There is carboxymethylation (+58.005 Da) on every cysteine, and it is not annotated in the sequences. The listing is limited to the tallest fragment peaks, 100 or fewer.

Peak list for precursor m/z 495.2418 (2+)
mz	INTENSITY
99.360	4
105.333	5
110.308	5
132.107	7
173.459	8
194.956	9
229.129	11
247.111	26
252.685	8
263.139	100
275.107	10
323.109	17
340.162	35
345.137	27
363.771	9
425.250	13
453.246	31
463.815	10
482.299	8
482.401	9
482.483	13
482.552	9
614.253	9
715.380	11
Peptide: LCPGGQLPF [toss-up, 55%]
Explained peaks: 263.139 (y(2)+), 715.380 (y(7)+), 275.107 (b(2)+), 614.253 (b(6)+), 247.111 (a(2)+), 340.162 (int(PGGQ)), 453.246 (int(PGGQL))

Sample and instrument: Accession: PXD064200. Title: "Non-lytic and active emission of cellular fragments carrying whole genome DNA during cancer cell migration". Sample from Mus musculus. Enzyme used for proteolysis: trypsin. Recorded on Orbitrap Fusion.